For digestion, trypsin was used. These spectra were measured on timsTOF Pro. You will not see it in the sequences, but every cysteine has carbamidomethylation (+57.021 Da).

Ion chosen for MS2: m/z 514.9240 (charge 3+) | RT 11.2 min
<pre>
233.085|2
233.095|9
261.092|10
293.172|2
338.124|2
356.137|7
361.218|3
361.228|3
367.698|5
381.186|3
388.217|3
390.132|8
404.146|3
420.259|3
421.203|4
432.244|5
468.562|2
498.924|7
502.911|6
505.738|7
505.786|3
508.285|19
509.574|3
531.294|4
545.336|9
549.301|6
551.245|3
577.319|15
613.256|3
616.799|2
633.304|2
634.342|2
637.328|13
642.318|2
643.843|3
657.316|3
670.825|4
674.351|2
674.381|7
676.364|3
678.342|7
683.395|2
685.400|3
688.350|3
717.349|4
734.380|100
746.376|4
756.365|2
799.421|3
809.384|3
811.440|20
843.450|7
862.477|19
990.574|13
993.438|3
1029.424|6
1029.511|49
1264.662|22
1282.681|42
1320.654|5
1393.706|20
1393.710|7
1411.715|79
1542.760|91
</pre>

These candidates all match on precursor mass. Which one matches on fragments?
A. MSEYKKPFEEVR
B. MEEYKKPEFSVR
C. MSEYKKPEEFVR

Answer: B
Matched b and y ions per candidate: 1 for A, 13 for B and 1 for C.

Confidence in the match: confident
Ions assigned:
y3	361.22
y4	508.29
y5	637.33
y6	734.38
y6++	367.70
y7	862.48
y8	990.57
y9++	577.32
y10	1282.68
y11	1411.72
b2	261.09
b3	390.13
b6	809.38
y6-NH3	717.35
y10-H2O	1264.66
y11-H2O	1393.71
a2	233.10
prec	1542.76
YKK internal	420.26
EYKK internal	549.30